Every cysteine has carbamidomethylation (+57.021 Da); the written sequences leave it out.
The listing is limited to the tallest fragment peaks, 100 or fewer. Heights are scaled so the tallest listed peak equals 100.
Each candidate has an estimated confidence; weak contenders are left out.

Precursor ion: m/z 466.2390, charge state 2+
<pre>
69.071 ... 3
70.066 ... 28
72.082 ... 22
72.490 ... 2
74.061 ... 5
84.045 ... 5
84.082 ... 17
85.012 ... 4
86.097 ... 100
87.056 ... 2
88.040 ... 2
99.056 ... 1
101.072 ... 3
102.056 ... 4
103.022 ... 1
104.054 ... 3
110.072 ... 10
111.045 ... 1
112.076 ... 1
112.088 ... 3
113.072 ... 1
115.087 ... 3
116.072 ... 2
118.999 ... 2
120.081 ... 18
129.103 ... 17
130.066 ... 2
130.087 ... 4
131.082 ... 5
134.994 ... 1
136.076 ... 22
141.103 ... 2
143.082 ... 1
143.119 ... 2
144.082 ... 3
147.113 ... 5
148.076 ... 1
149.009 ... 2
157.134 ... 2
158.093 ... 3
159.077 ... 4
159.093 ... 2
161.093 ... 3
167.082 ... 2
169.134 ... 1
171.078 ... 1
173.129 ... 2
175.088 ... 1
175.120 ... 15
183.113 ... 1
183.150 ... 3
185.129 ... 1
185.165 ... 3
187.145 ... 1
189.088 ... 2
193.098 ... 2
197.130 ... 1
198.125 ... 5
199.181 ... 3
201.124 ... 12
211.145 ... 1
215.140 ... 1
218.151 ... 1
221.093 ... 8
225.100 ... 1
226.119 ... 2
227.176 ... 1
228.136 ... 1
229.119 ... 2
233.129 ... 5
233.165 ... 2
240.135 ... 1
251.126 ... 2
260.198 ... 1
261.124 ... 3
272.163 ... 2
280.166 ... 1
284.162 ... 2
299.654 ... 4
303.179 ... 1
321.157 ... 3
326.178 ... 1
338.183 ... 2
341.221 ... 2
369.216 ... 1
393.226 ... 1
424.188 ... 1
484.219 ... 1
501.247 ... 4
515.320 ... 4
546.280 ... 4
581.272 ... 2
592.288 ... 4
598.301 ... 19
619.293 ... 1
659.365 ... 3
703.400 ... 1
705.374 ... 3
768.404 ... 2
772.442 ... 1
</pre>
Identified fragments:
m/z 70.066: immonium P
m/z 86.097: immonium L/I
m/z 112.088: immonium R-NH3
m/z 136.076: immonium Y
m/z 158.093: y1-NH3
m/z 175.120: y1
m/z 183.150: internal-IP-CO
m/z 193.098: a2
m/z 211.145: internal-IP
m/z 221.093: b2
m/z 233.129: internal-PY-CO
m/z 261.124: internal-PY
m/z 299.654: y4++
m/z 321.157: y2-NH3
m/z 338.183: y2
m/z 424.188: internal-PYY
m/z 484.219: y3-NH3
m/z 501.247: y3
m/z 581.272: y4-NH3
m/z 598.301: y4
m/z 768.404: y6
Hits: {"YGIPYYR": 0.99}
PTMs: none; Chemical formula: C46H62N10O11; Calculated mass: 930.4600 Da; Mass error: +3.7 ppm; Intensity explained: 47%; Cleavages seen: 6 of 6; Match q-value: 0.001; Order not fixed by the main ion series: none

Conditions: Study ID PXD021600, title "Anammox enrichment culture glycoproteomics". The study covers Candidatus Kuenenia stuttgartensis and Candidatus Brocadia sapporoensis. Conditions of this sample: material: enrichment culture biomass. Digestion: trypsin. The peptide ions were fragmented by HCD; the mass spectrometer was Q Exactive.